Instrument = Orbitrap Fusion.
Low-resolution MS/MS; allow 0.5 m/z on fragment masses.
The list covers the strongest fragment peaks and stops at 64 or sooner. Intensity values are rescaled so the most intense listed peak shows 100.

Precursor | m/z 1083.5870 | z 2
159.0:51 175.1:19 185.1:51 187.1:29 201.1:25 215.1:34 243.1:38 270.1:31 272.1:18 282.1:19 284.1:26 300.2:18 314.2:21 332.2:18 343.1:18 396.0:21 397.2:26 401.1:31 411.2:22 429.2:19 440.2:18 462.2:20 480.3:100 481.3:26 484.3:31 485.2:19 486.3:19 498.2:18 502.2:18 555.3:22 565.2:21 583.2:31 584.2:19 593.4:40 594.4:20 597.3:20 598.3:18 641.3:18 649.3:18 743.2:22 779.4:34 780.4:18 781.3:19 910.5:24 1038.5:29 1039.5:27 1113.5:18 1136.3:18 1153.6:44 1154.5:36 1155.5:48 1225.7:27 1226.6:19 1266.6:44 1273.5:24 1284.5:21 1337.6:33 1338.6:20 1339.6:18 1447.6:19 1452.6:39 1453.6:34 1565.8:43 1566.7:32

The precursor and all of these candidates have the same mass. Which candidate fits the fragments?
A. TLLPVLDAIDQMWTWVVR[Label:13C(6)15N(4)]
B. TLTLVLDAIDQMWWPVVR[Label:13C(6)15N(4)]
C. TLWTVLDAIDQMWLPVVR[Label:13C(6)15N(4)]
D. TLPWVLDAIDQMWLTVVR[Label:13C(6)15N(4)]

C, i.e. TLWTVLDAIDQMWLPVVR[Label:13C(6)15N(4)].

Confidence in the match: 99%
Fragment matches: 185.1 (y1 +R[Label:13C(6)15N(4)]), 284.1 (y2 +V), 480.3 (y4 +PV), 593.4 (y5 +L), 779.4 (y6 +W), 910.5 (y7 +M), 1038.5 (y8 +Q), 1153.6 (y9 +D), 1266.6 (y10 +I), 1337.6 (y11 +A), 1452.6 (y12 +D), 1565.8 (y13 +L), 215.1 (b2 +TL), 401.1 (b3 +W), 502.2 (b4 +T), 462.2 (y4-H2O), 484.3 (b4-H2O), 583.2 (b5-H2O), 187.1 (a2), 159.0 (immonium W), 481.3 (y4 isotope), 594.4 (y5 isotope), 780.4 (y6 isotope), 1154.5 (y9 isotope), 1338.6 (y11 isotope), 1453.6 (y12 isotope), 1566.7 (y13 isotope)